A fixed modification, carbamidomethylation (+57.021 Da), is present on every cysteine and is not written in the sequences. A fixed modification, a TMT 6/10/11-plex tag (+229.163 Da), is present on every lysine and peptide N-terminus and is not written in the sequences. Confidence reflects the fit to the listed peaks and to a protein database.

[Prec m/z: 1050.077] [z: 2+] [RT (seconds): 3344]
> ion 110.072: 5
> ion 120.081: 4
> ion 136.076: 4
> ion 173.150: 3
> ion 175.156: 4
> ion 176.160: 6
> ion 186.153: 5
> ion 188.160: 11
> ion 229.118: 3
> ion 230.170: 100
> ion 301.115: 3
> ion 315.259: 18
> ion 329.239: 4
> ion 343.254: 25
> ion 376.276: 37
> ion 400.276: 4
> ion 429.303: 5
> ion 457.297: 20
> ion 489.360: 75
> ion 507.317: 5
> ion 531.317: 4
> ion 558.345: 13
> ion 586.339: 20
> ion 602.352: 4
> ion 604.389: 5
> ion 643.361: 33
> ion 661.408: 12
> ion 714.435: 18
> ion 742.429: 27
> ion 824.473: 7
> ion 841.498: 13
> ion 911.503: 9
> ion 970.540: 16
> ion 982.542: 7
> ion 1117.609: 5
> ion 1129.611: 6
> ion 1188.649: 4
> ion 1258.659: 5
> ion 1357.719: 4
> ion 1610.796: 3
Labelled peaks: 376.28 -> y1 +K, 489.36 -> y2 +L, 604.39 -> y3 +D, 661.41 -> y4 +G, 824.47 -> y5 +Y, 911.50 -> y6 +S, 982.54 -> y7 +A, 1129.61 -> y8 +F, 1258.66 -> y9 +E, 1357.72 -> y10 +V, 343.25 -> b1 +L, 457.30 -> b2 +N, 586.34 -> b3 +E, 643.36 -> b4 +G, 742.43 -> b5 +V, 841.50 -> b6 +V, 970.54 -> b7 +E, 1117.61 -> b8 +F, 1188.65 -> b9 +A, 1610.80 -> b13, 315.26 -> a1, 429.30 -> a2, 558.35 -> a3, 714.44 -> a5, 229.12 -> internal VE, 301.12 -> internal NEG, 120.08 -> imm(F), 136.08 -> imm(Y), 230.17 -> cleaved tag
Possible identities:
1. LNEGVVEFASYGDLK, 99%
Mods: only the fixed ones
Intensity explained: 90%
Backbone bonds with an ion: 14 of 14
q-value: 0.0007
Organism: Mus musculus
Residues the ladder does not order: none

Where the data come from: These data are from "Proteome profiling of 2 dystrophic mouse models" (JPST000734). The sample derives from Mus musculus. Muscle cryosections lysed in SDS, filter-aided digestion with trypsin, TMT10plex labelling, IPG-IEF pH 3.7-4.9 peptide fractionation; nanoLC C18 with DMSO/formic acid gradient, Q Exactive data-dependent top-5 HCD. Sample details: strain: C57BL/6 background; material: tibialis anterior muscle; health: mixed: healthy and Duchenne muscular dystrophy models; time: 16 weeks of age; multiplexed genotypes: wild type, mdx, mdx52 (3 mice each); fraction: IEF fraction 28. Proteolytic enzyme: trypsin. Instrument used: Q Exactive. Fragmentation used: HCD.